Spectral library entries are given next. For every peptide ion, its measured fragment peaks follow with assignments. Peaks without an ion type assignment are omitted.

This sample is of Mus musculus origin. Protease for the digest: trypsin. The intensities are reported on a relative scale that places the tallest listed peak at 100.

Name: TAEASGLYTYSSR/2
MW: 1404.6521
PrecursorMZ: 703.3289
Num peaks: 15
262.148 13 y2
349.176 18 y3
499.202 13 b6-H2O
613.291 87 y5
643.814 25 y12-H2O^2
759.323 20 y6-NH3
776.358 87 y6
793.357 15 b8
889.445 28 y7
946.457 100 y8
1016.479 17 y9-NH3
1033.496 92 y9
1087.514 21 y10-NH3
1104.532 50 y10
1233.565 36 y11
Chance of being right: 99%

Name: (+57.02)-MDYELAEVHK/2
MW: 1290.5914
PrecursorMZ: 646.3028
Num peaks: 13
304.091 76 b2
383.236 17 y3
512.281 23 y4
565.303 14 y5-H2O
583.323 54 y5
596.201 70 b4
637.288 21 prec-H2O^2
696.403 94 y6
709.291 23 b5
807.440 40 y7-H2O
825.440 100 y7
988.506 98 y8
1103.528 60 y9
Chance of being right: 85%

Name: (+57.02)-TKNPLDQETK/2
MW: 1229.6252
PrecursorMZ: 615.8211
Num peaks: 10
401.215 14 b3
486.216 14 int. LDQE
536.781 14 y9^2
611.349 17 b5
620.278 14 y5
726.373 15 b6
813.398 16 y7-NH3
830.424 87 y7
944.467 100 y8
1084.519 18 b9
Chance of being right: 85%